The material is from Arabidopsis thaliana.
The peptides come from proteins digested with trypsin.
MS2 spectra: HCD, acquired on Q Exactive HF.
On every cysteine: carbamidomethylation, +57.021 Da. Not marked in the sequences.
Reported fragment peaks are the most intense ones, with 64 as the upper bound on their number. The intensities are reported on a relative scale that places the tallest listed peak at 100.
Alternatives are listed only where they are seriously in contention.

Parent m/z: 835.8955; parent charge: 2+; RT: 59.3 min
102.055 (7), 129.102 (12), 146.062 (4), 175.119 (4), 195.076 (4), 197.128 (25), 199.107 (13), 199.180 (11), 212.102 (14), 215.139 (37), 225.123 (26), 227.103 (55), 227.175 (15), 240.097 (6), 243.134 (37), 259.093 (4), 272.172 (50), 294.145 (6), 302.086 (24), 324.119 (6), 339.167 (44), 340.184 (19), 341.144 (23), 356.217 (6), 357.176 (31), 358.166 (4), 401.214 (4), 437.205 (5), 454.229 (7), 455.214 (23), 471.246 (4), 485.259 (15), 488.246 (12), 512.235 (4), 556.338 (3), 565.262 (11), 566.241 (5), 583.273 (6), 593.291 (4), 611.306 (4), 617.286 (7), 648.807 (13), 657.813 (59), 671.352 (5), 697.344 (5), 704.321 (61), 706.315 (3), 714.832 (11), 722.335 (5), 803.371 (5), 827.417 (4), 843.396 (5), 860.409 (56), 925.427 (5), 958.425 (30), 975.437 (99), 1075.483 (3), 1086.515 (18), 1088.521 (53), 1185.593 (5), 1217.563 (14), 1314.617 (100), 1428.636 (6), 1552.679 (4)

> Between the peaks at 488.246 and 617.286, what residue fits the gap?
A gap of 129.040 fits glutamate (E), residue mass 129.043.

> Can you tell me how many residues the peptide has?
The peptide is 15 residues long.

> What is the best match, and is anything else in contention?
{"ELNPEIDGVSESEPR": "secure"}

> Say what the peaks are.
{"175.12": "y1", "272.17": "y2", "401.21": "y3", "488.25": "y4", "617.29": "y5", "704.32": "y6", "860.41": "y8", "975.44": "y9", "1088.52": "y10", "1217.56": "y11", "1314.62": "y12", "657.81": "y12²⁺", "714.83": "y13²⁺", "243.13": "b2", "357.18": "b3", "454.23": "b4", "583.27": "b5", "648.81": "y12-H2O²⁺", "706.32": "y13-NH3²⁺", "225.12": "b2-H2O", "339.17": "b3-H2O", "437.21": "b4-NH3", "565.26": "b5-H2O", "566.24": "b5-NH3", "102.06": "a1", "215.14": "a2", "199.11": "internal-PE-CO", "212.10": "internal-NP", "227.10": "internal-PE", "340.18": "internal-PEI", "341.14": "internal-NPE", "455.21": "internal-PEID", "512.24": "internal-PEIDG", "611.31": "internal-PEIDGV"}

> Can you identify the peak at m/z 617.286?
m/z 617.286 is y5: the last 5 residues (ESEPR), charge 1+.